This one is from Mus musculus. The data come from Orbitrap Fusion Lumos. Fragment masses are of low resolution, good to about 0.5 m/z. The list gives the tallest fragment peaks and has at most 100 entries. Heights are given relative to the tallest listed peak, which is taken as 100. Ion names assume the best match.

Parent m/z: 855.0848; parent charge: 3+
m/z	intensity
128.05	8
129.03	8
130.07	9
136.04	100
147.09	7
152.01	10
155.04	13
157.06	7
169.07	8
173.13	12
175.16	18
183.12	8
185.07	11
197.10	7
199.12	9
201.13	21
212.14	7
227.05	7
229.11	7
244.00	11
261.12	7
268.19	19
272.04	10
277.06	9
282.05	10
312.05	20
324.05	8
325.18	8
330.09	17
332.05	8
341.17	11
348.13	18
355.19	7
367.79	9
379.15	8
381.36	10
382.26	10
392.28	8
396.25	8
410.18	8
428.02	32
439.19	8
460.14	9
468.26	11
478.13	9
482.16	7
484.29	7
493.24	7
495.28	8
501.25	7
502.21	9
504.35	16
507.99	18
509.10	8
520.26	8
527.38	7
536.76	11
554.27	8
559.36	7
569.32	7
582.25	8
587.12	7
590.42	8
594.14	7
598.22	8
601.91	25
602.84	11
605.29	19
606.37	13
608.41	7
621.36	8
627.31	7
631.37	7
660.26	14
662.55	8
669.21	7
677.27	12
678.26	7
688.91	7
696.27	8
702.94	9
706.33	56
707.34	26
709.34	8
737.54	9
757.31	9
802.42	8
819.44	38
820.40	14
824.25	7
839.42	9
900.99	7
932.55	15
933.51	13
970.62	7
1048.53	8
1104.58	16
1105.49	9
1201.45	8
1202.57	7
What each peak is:
175.16: y1
504.35: y4
605.29: y5
706.33: y6
819.44: y7
410.18: y7++
932.55: y8
1104.58: y10
688.91: y13++
1048.53: y19++
201.13: b2
355.19: b4
468.26: b5
802.42: y7-NH3
737.54: y14-H2O++
183.12: b2-H2O
173.13: a2
707.34: y6 isotope
820.40: y7 isotope
1105.49: y10 isotope
Call: VTPGILNLS[+79.9663]PDNSAGDLLTTSQNR (85%); alternatively VTPGILNLSPDNS[+79.9663]AGDLLTTSQNR (10%)
Same sequence; the site is what is uncertain.
Calculated monoisotopic mass: 2562.2327 Da | Error: -0.0 ppm | Explained intensity: 28% | Neutral mass: 2562.233 Da | Order not fixed by the main ion series: V1-T2, P3-G4, L6-D11, N12-A14, G15-D16, S21-N23